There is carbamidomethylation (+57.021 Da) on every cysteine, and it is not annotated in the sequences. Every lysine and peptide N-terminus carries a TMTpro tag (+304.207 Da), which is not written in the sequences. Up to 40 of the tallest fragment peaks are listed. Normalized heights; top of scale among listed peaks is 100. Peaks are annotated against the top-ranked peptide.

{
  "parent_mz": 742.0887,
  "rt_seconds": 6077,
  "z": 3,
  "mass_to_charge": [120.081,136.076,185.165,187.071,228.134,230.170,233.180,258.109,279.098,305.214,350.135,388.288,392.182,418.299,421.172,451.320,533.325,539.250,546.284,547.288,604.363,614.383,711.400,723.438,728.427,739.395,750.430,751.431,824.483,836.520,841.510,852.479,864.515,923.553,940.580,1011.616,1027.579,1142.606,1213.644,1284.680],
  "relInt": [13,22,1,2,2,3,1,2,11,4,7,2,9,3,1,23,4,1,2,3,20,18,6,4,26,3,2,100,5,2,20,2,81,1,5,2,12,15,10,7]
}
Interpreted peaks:
m/z 120.081: imm F
m/z 136.076: imm Y
m/z 187.071: int. DA
m/z 228.134: int. LN
m/z 258.109: int. DAA
m/z 279.098: int. YD
m/z 305.214: cleaved tag
m/z 350.135: int. YDA
m/z 392.182: int. IYD
m/z 418.299: b1
m/z 421.172: int. YDAA
m/z 451.320: y1
m/z 533.325: b2
m/z 539.250: int. FIYD
m/z 604.363: b3
m/z 614.383: y2
m/z 711.400: y3-NH3
m/z 723.438: a4
m/z 728.427: y3
m/z 751.431: b4
m/z 824.483: y4-NH3
m/z 836.520: a5
m/z 841.510: y4
m/z 864.515: b5
m/z 923.553: y5-NH3
m/z 940.580: y5
m/z 1011.616: y6
m/z 1027.579: b6
m/z 1142.606: b7
m/z 1213.644: b8
m/z 1284.680: b9
Shortlist:
1. LDAFIYDAAVLNYK - secure
Chemical formula: C93[13C]14H164N18[15N]4O28
Calculated monoisotopic mass: 2223.2437 Da
Precursor error: +0.3 ppm
Cleavages seen: 13 of 13
Protein match: Glutamate receptor ionotropic, NMDA 2A (Grin2a, Q00959)
Location: 725-738

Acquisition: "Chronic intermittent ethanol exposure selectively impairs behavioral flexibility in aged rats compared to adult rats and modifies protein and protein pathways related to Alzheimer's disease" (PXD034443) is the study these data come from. The biological source of the sample is Rattus norvegicus. The protease here was trypsin. Tandem mass spectra were obtained on Q Exactive HF.